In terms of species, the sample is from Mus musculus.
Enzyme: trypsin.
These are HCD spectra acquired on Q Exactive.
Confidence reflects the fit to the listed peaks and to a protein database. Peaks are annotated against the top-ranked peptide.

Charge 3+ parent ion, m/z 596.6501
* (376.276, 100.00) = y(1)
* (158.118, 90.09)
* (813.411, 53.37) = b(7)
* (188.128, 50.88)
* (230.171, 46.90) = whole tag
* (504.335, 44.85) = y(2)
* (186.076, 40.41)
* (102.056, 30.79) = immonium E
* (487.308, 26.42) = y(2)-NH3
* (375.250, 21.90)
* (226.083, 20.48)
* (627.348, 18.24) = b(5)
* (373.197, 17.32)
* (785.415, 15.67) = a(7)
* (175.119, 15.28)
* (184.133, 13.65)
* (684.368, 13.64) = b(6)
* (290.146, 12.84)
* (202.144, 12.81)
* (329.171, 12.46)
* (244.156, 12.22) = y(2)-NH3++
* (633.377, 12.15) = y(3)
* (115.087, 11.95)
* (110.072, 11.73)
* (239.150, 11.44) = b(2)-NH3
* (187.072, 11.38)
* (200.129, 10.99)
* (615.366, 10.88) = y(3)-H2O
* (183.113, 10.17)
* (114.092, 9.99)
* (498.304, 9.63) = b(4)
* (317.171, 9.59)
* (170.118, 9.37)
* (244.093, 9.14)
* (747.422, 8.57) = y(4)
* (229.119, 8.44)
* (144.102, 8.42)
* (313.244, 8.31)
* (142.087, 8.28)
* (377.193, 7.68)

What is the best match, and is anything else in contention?
VRELEGEVENEQK(tmt)
ID confidence: high

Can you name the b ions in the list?
b4, b5, b6 and b7.